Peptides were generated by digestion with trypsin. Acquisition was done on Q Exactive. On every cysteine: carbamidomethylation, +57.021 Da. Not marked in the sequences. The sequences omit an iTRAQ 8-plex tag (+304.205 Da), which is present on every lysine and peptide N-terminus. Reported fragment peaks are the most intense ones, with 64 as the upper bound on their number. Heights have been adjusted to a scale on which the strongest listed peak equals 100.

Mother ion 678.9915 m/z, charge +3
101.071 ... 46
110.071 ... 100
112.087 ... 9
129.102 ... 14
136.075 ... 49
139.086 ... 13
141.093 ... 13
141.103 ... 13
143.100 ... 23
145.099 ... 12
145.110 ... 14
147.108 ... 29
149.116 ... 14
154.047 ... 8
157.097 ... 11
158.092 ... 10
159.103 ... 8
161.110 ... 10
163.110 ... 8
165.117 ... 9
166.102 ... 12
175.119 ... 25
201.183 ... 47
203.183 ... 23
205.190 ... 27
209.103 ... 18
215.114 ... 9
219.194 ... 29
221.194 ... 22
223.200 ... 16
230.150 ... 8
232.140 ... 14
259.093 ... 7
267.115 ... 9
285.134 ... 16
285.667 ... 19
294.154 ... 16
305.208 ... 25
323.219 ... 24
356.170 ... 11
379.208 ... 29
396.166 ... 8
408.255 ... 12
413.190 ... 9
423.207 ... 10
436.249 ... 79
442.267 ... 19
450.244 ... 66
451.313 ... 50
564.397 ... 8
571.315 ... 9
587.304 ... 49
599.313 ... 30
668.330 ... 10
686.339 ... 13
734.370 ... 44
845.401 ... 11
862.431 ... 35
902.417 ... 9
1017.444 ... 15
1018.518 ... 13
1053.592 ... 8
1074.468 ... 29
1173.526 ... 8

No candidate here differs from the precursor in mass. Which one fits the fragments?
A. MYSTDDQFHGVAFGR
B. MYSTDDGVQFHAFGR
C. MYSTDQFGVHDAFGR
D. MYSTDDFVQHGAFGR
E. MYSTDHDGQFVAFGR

Option B: MYSTDDGVQFHAFGR. Looking at matched b and y ions, we get 10 for A, 16 for B, 8 for C, 10 for D and 8 for E.

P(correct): 0.99
Peak annotations: 101.071 -> imm Q, 110.071 -> imm H, 112.087 -> imm R-17, 129.102 -> int. GV-28, 136.075 -> imm Y, 157.097 -> int. GV, 158.092 -> y_1-17, 175.119 -> y_1, 209.103 -> int. HA, 215.114 -> y_2-17, 232.140 -> y_2, 285.134 -> int. FH, 294.154 -> y_5^2, 356.170 -> int. FHA, 379.208 -> y_3, 408.255 -> a_1, 413.190 -> int. QFH, 423.207 -> y_7-17^2, 436.249 -> b_1, 450.244 -> y_4, 571.315 -> a_2, 587.304 -> y_5, 599.313 -> b_2, 668.330 -> b_3-18, 686.339 -> b_3, 734.370 -> y_6, 845.401 -> y_7-17, 862.431 -> y_7, 902.417 -> b_5, 1017.444 -> b_6, 1018.518 -> y_9, 1074.468 -> b_7, 1173.526 -> b_8